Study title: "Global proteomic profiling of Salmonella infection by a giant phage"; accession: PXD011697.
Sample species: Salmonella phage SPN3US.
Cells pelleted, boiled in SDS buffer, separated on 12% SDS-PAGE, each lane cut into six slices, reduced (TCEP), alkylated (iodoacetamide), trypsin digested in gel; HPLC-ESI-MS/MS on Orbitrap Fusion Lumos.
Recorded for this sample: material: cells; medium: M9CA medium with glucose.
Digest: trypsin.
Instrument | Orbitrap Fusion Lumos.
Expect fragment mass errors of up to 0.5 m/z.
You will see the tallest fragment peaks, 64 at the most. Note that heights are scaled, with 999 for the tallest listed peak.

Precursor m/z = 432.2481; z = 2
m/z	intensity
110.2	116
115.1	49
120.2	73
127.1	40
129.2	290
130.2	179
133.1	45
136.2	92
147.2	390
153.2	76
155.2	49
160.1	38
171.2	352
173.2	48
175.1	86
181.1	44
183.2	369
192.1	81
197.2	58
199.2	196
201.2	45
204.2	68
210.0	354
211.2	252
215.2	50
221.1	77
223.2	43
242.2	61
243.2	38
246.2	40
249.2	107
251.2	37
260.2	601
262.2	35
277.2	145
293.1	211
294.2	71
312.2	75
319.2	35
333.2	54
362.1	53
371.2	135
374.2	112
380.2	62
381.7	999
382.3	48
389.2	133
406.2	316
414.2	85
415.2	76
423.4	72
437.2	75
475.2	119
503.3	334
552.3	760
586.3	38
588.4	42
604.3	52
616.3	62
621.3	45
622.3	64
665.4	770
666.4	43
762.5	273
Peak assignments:
129.2  y1-H2O
136.2  immonium Y
147.2  y1
171.2  a2
181.1  b2-H2O
199.2  b2
242.2  y2-H2O
260.2  y2
312.2  b3
333.2  y5^2
371.2  y3-H2O
381.7  y6^2
389.2  y3
475.2  b4
552.3  y4
586.3  b5-H2O
604.3  b5
665.4  y5
666.4  y5 isotope
762.5  y6
Suggested sequence: TPLYEIK
Posterior probability: 0.99
Next best: none found
Mods: none | Mass error: +1.9 ppm | Explained intensity: 56% | Bond coverage: 6 of 6 | Order not shown by the fragments: none